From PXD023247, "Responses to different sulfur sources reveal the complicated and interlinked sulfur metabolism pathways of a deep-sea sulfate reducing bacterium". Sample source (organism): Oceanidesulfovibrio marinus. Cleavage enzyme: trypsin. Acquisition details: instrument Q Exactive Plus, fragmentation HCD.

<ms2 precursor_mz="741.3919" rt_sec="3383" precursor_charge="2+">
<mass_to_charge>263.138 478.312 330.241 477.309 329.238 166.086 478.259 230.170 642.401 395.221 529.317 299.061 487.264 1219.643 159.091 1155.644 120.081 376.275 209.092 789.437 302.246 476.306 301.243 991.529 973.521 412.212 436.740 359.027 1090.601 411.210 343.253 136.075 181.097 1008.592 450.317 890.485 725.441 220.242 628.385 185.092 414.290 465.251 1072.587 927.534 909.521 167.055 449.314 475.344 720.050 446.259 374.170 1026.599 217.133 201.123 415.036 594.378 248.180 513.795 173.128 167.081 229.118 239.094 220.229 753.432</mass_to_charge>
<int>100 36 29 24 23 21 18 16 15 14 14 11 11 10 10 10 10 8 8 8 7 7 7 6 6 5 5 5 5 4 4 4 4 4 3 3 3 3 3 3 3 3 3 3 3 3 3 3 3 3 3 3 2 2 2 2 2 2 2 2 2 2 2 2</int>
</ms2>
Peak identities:
y1 +F 166.086
y2 +P 263.138
b1 +(tmt)-I 343.253
b2 +A 414.290
b3 +D 529.317
b4 +L 642.401
b5 +M(ox) 789.437
b6 +T 890.485
b7 +T 991.529
b8 +V 1090.601
b9 +E 1219.643
y3-H2O 374.170
b5-CH4SO 725.441
b7-CH4SO 927.534
b7-H2O 973.521
b8-CH4SO 1026.599
b8-H2O 1072.587
b9-CH4SO 1155.644
F immonium 120.081
whole tag 230.170
Interpretation: (tmt)-IADLM(ox)TTVEPF
Posterior probability: 99%
Alternatives: -
Monoisotopic mass: 1480.7686 Da | Precursor mass error: +0.4 ppm | Intensity explained: 45% | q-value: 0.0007 | Protein match: Methylenetetrahydrofolate reductase (metF, A0A6P1ZMM6) | Protein positions: 3-13 | Observed mass: 1480.769 Da | Residues the ladder does not order: none